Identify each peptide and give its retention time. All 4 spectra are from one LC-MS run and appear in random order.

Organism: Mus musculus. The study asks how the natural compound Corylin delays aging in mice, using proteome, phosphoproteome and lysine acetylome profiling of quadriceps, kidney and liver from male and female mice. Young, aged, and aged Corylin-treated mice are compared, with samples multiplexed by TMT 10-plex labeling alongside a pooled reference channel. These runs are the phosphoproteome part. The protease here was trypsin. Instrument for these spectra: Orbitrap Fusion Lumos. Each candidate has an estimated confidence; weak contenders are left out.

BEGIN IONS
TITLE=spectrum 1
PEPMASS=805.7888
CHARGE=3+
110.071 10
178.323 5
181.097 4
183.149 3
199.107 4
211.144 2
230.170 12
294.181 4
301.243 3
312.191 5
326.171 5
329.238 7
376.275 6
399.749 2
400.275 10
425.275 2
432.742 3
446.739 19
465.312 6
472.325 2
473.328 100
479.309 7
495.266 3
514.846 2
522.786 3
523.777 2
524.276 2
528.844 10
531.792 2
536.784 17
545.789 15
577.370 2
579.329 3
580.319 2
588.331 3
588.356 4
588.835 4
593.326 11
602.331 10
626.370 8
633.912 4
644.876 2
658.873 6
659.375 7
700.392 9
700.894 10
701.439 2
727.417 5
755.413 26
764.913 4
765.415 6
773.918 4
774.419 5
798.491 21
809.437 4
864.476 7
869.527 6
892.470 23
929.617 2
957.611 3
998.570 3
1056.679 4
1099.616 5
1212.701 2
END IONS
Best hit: (tmt)-VAPEEHPTLLTEAPLN(deam)PK(tmt)
How sure: firm, 99%
Ion assignments: y1+ (376.275); y2+ (473.328); y3+ (588.356); y4+ (701.439); y5+ (798.491); y5++ (399.749); y6+ (869.527); y7+ (998.570); y8+ (1099.616); y9+ (1212.701); b1+ (329.238); b2+ (400.275); b4+ (626.370); b5+ (755.413); b6+ (892.470); b6++ (446.739); b7++ (495.266); b8++ (545.789); b9++ (602.331); b10++ (658.873); b12++ (773.918); b13++ (809.437); b8-H2O++ (536.784); b9-H2O++ (593.326); b11-H2O++ (700.392); b12-H2O++ (764.913); a1+ (301.243); a5+ (727.417); a6+ (864.476); int(PT-H2O) (181.097); int(PL-CO) (183.149); int(PT) (199.107); int(PL) (211.144); int(PTL-H2O) (294.181); int(PTL) (312.191); int(PLN(deam)) (326.171); int(PTLL) (425.275); H immonium (110.071); whole tag (230.170); b10++ M+1 (659.375); b11-H2O++ M+1 (700.894); b12-H2O++ M+1 (765.415); b12++ M+1 (774.419)
RT (min): 58.7

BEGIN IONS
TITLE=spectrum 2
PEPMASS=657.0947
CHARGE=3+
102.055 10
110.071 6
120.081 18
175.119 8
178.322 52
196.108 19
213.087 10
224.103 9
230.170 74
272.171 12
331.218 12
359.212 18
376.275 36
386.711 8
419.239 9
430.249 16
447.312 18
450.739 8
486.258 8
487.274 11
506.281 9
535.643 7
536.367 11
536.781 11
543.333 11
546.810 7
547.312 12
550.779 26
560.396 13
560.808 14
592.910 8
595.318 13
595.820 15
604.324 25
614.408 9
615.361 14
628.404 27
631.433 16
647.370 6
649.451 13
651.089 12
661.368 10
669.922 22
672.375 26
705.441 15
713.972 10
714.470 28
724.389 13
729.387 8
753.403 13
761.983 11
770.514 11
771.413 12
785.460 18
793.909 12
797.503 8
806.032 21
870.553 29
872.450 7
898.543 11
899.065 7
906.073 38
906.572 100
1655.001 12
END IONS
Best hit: (tmt)-EALELLK(tmt)T(-h2o)AIAK(tmt)
How sure: good, 90%
Ion assignments: y1+ (376.275); y2+ (447.312); y3+ (560.396); y4+ (631.433); y5+ (714.470); y6++ (536.367); y7++ (592.910); y8++ (649.451); y9++ (713.972); y10++ (770.514); y11++ (806.032); b1+ (359.212); b2+ (430.249); b3+ (543.333); b4+ (672.375); b5+ (785.460); b6+ (898.543); b7++ (628.404); b8++ (669.922); b9++ (705.441); b10++ (761.983); b11++ (797.503); y4-NH3+ (614.408); a1+ (331.218); a6+ (870.553); prec-H2O+++ (651.089); E immonium (102.055); whole tag (230.170)
RT (min): 73.0

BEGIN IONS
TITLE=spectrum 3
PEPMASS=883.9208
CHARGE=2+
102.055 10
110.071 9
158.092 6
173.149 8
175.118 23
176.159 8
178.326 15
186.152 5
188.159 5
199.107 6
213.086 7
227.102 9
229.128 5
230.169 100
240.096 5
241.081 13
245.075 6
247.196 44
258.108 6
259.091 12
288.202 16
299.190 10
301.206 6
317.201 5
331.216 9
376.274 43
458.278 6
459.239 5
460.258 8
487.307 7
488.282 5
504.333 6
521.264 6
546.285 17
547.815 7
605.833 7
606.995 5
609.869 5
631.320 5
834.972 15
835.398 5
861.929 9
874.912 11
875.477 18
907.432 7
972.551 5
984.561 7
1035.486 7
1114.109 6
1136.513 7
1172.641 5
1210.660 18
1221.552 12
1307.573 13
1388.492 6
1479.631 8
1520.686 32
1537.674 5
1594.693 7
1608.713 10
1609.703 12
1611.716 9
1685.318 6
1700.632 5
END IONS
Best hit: (tmt)-TEGNFEQAN(deam)EELR
How sure: good, 95%
Ion assignments: y1+ (175.118); y2+ (288.202); y4+ (546.285); y9+ (1136.513); y11+ (1307.573); b1+ (331.216); b2+ (460.258); b4+ (631.320); b6+ (907.432); b7+ (1035.486); b9+ (1221.552); b11+ (1479.631); y1-NH3+ (158.092); prec-H2O++ (874.912); E immonium (102.055); whole tag (230.169)
RT (min): 42.4

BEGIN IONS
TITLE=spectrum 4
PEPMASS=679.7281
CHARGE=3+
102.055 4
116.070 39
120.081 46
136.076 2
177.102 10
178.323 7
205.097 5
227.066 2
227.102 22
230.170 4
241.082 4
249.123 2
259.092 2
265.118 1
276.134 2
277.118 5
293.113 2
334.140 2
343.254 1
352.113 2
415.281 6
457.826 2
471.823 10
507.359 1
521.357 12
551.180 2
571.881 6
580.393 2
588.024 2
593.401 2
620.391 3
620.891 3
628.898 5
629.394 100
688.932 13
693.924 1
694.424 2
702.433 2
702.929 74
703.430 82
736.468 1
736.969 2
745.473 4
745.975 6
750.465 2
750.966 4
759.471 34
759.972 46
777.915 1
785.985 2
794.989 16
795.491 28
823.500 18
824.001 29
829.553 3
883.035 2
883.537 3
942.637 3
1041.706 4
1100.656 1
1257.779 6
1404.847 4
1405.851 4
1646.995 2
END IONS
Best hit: (tmt)-LK(tmt)EIVTN(deam)FLAGFEP
How sure: firm, 99%
Ion assignments: y1+ (116.070); b1+ (343.254); b3+ (829.553); b3++ (415.281); b4+ (942.637); b4++ (471.823); b5+ (1041.706); b5++ (521.357); b6++ (571.881); b7+ (1257.779); b7++ (629.394); b8+ (1404.847); b8++ (702.929); b9++ (759.471); b10++ (794.989); b11++ (823.500); y2-H2O+ (227.102); b7-H2O++ (620.391); b8-H2O++ (693.924); b9-H2O++ (750.465); b10-H2O++ (785.985); int(GF-CO) (177.102); int(GF) (205.097); int(FE-CO) (249.123); int(AGF) (276.134); int(FE) (277.118); int(GFE) (334.140); E immonium (102.055); F immonium (120.081); whole tag (230.170); b7-H2O++ M+1 (620.891); b8-H2O++ M+1 (694.424); b8++ M+1 (703.430); b9-H2O++ M+1 (750.966); b9++ M+1 (759.972); b10++ M+1 (795.491); b11++ M+1 (824.001); b8+ M+1 (1405.851)
RT (min): 87.7